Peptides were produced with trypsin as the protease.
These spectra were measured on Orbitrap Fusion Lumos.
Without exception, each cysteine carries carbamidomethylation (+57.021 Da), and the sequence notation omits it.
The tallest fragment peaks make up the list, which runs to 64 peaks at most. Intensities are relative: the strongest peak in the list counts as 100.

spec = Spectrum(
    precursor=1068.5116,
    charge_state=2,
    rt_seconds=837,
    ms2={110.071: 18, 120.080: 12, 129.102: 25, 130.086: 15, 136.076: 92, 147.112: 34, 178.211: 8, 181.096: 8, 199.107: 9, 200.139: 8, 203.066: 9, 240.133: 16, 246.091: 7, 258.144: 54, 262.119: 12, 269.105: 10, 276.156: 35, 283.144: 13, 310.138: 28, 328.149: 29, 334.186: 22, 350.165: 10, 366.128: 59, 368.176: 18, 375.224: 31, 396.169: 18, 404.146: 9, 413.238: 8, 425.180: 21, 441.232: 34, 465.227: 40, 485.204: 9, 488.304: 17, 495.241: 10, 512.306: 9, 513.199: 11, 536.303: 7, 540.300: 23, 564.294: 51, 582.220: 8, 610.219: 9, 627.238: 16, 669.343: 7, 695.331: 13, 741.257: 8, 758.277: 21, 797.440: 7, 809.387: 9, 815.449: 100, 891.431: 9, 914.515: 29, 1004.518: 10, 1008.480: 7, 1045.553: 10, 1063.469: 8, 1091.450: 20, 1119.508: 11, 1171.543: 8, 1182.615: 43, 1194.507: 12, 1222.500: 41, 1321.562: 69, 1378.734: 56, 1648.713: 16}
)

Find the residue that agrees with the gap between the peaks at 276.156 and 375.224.
Peak-to-peak difference 99.068; matches valine (V), residue mass 99.068.

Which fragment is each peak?
immonium H 110.071, immonium F 120.080, y1-18 129.102, y1-17 130.086, immonium Y 136.076, y1 147.112, PT-18 internal 181.096, PT internal 199.107, b2 203.066, NM internal 246.091, y2-18 258.144, FN internal 262.119, HM internal 269.105, y2 276.156, PTE-18 internal 310.138, PTE internal 328.149, PVH internal 334.186, b3 366.128, VHM internal 368.176, y3 375.224, YFN internal 425.180, PTEL internal 441.232, MPVH internal 465.227, a4 485.204, y4 488.304, b4 513.199, PTELV internal 540.300, PVHMV internal 564.294, b5-17 610.219, b5 627.238, PTELVE internal 669.343, b6-17 741.257, b6 758.277, y7-18 797.440, y7 815.449, y8 914.515, y9 1045.553, a9 1063.469, b9 1091.450, y10 1182.615, a10 1194.507, b10 1222.500, b11 1321.562, y12 1378.734, b14 1648.713

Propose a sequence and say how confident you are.
SDYFNMPVHMVPTELVEK (99%)

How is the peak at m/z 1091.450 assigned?
m/z 1091.450 = b9; the first 9 residues (SDYFNMPVH), charge 1+.